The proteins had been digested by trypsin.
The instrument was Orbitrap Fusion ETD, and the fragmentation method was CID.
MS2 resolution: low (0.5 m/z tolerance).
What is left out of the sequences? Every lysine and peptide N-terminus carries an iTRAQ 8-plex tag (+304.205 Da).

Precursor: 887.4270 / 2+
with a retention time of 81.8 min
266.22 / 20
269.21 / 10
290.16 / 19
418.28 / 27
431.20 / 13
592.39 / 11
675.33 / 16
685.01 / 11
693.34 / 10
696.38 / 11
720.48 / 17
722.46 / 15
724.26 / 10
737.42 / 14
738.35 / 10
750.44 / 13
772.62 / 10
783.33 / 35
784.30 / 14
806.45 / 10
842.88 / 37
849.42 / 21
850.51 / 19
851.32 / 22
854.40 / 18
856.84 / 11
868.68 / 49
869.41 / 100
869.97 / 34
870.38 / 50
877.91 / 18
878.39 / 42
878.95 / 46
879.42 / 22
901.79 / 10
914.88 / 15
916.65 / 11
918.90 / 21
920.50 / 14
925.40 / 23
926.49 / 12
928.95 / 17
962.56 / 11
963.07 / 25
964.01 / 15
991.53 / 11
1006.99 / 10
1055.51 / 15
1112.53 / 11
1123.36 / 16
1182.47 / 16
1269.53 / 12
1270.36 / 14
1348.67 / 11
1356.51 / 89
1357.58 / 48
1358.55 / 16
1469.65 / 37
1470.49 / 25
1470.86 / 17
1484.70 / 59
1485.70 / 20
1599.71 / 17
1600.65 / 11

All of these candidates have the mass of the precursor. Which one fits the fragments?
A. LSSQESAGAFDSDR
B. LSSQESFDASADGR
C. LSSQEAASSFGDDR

C = LSSQEAASSFGDDR. Number of matched b and y ions: 11 for A, 9 for B and 16 for C.

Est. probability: 99%
Peaks accounted for: y2 = 290.16, b1 = 418.28, b3 = 592.39, y6 = 696.38, b4 = 720.48, y7 = 783.33, y7 13C = 784.30, b5 = 849.42, y8 = 854.40, prec-H2O++ = 878.39, b6 = 920.50, y9 = 925.40, y9 13C = 926.49, b7 = 991.53, y11 = 1182.47, y12 = 1269.53, y13 = 1356.51, y13 13C = 1357.58, b12 = 1484.70, b12 13C = 1485.70, b13 = 1599.71, b13 13C = 1600.65